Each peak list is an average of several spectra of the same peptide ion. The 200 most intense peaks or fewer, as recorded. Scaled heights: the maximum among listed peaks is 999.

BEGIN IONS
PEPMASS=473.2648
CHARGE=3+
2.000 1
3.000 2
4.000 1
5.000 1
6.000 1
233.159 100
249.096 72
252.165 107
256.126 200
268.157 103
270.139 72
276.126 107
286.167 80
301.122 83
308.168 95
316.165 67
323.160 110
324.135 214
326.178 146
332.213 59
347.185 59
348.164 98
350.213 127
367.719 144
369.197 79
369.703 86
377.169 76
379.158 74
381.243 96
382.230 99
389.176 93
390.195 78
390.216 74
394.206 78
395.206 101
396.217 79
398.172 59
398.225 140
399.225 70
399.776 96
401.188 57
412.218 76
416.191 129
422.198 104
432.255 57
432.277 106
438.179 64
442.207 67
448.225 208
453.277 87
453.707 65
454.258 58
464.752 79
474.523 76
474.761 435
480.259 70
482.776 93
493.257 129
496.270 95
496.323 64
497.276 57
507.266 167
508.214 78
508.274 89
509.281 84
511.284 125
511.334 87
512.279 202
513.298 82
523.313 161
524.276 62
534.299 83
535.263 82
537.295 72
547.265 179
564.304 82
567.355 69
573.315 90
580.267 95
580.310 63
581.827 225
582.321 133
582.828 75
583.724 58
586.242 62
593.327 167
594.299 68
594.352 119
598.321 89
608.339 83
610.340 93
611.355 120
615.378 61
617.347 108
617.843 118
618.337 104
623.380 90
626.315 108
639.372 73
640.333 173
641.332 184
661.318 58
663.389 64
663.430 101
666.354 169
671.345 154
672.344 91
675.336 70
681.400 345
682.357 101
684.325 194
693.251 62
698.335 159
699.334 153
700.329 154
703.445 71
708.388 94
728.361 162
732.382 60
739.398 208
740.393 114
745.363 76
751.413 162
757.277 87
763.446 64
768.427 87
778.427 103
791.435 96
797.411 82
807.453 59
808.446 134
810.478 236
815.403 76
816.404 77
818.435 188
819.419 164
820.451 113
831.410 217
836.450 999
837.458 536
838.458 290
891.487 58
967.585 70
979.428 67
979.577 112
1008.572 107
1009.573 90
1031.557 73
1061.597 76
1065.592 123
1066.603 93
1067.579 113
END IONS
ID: SPAPTKPVQSVVAH
Match probability: 0.99
Competing matches: none found
Mods: none | Molecular formula: C63H104N18O19 | Theoretical neutral mass: 1416.7725 Da | Matched intensity: 31% | Backbone bonds with an ion: 9 of 13
Matched peaks:
256.13,b3
270.14,internal-APT
308.17,y3-H2O
326.18,y3
412.22,internal-PVQS
453.28,internal-KPVQ
482.78,y9(2+)
511.28,internal-PVQSV
512.28,y5
523.31,internal-PTKPV
564.30,b6-H2O
573.32,y11-NH3(2+)
581.83,y11(2+)
582.32,b6
608.34,y12-H2O(2+)
610.34,internal-PVQSVV
617.35,y12(2+)
617.84,y12(2+) M+1
618.34,y12(2+) M+2
640.33,y6
739.40,y7
740.39,y7 M+1
778.43,b8
818.44,y8-H2O
819.42,y8-NH3
836.45,y8
837.46,y8 M+1
838.46,y8 M+2
1065.59,y10
1066.60,y10 M+1

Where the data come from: The sample was sourced from Zea mays. MS/MS fragmentation: CID.